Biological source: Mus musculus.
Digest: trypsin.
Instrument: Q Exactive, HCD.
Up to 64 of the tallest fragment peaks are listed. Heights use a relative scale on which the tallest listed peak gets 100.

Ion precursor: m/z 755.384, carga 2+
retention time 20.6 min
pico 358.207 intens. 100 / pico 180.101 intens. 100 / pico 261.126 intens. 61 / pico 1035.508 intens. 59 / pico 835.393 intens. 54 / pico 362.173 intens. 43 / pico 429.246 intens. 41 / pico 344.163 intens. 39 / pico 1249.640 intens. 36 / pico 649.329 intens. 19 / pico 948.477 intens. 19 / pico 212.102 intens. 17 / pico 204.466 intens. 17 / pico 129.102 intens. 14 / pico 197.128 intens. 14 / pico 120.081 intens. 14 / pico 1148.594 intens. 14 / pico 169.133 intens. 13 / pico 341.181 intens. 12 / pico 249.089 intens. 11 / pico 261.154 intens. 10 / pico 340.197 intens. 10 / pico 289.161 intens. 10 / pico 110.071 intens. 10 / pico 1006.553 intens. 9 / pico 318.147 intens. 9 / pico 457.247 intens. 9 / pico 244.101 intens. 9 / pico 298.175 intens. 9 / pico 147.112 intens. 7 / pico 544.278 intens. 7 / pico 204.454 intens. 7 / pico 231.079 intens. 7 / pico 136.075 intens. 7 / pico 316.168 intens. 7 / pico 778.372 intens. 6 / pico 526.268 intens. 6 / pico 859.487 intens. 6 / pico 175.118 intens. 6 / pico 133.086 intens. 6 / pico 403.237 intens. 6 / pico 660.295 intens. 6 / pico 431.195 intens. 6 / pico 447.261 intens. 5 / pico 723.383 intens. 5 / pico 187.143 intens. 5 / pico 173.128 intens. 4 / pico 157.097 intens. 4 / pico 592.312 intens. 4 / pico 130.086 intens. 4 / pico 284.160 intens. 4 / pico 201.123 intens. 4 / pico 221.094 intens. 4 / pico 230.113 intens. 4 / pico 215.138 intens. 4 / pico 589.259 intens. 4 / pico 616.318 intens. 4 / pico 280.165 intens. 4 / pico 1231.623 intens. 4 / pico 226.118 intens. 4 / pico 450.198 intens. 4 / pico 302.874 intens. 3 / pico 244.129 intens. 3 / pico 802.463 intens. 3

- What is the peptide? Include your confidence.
  IM[Oxidation]TISIGEGYAPNK
Assignment confidence: very high
Runners-up: none close

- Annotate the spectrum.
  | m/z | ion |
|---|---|
| 358.207 | y3 |
| 261.126 | b2 |
| 1035.508 | y10 |
| 835.393 | y8 |
| 362.173 | b3 |
| 429.246 | y4 |
| 344.163 | b3-H2O |
| 1249.640 | y12 |
| 649.329 | y6 |
| 948.477 | y9 |
| 212.102 | int(PN) |
| 129.102 | y1-H2O |
| 197.128 | b2-CH4SO |
| 1148.594 | y11 |
| 341.181 | y3-NH3 |
| 249.089 | int(M[Oxidation]T) |
| 261.154 | y2 |
| 340.197 | y3-H2O |
| 457.247 | b4-H2O |
| 298.175 | b3-CH4SO |
| 147.112 | y1 |
| 544.278 | b5-H2O |
| 231.079 | int(M[Oxidation]T-H2O) |
| 136.075 | imm. Y |
| 778.372 | y7 |
| 723.383 | parent-CH4SO²⁺ |
| 187.143 | int(TI-CO) |
| 173.128 | int(IS-CO) |
| 592.312 | y5 |
| 130.086 | y1-NH3 |
| 201.123 | int(IS) |
| 221.094 | int(M[Oxidation]T-CO) |
| 215.138 | int(TI) |
| 616.318 | y12-H2O²⁺ |
| 244.129 | y2-NH3 |

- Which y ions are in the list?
  y1, y2, y3, y4, y5, y6, y7, y8, y9, y10, y11 and y12.

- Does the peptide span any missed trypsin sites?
  Missed sites: 0.